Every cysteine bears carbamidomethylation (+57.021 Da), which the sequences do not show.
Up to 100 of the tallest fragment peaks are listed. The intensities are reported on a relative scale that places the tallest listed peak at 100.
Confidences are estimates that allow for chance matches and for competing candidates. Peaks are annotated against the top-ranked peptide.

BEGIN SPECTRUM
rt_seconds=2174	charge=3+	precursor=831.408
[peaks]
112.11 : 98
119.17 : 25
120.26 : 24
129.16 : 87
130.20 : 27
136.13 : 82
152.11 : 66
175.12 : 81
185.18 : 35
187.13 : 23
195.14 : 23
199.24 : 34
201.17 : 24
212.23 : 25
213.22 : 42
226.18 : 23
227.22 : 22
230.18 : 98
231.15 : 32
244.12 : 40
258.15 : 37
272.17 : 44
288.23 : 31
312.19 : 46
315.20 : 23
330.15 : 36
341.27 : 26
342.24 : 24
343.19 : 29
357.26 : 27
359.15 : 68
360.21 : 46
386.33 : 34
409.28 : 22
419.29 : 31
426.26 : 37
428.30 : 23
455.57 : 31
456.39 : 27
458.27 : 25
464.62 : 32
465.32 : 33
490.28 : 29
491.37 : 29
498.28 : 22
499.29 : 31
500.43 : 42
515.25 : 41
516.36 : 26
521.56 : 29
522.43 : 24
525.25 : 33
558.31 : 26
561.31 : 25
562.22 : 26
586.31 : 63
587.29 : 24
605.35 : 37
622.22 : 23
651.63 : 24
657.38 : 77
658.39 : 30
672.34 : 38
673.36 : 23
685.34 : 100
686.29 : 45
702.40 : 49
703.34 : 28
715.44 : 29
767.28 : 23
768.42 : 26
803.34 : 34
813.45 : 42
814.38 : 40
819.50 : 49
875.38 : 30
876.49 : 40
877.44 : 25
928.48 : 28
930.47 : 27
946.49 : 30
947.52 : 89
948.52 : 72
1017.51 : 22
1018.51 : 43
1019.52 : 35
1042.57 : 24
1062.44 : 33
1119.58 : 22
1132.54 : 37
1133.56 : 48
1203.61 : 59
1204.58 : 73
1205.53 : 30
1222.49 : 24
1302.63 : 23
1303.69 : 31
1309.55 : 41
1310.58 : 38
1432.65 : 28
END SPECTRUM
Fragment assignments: {"y(1) +R": 175.12, "y(2) +H": 312.19, "y(3) +N": 426.26, "y(4) +V": 525.25, "y(5) +F": 672.34, "y(6) +F": 819.50, "y(7) +Q": 947.52, "y(8) +D": 1062.44, "y(9) +C": 1222.49, "y(10) +S": 1309.55, "b(4)": 386.33, "b(5) +E": 515.25, "b(5)^2": 258.15, "b(6) +A": 586.31, "b(7) +V": 685.34, "b(7)^2": 343.19, "b(8) +K": 813.45, "b(9) +D": 928.48, "b(10)^2 +A": 500.43, "y(3)-17": 409.28, "y(7)-17": 930.47, "b(5)-17": 498.28, "a(1)": 129.16, "a(6)": 558.31, "b(6)+i": 587.29, "b(7)+i": 686.29, "y(10)+i": 1310.58}
Possible identities:
1) RAASEAVKDAALSCDQFFVNHR (99%)
Modified residues: only the fixed ones
Elemental formula: C106H166N34O34S
Intensity explained: 31%
Backbone bonds with an ion: 17 of 21
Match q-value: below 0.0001
From protein: Small ribosomal subunit protein uS2 (rpsB, P0A7V2)
Location: 74-95
Observed mass: 2491.202 Da
Stretches of unproven order: R1-S4, A11-L12

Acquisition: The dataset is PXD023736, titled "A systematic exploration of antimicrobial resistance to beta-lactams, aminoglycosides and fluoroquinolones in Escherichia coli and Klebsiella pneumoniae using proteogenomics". The sample material stems from Escherichia coli. Conditions of this sample: material: cell pellet; medium: Mueller-Hinton II broth; time: overnight culture. Digested with trypsin. Run on Orbitrap Fusion Lumos, fragmented with HCD. Fragments were measured at unit resolution, so match them within 0.5 m/z.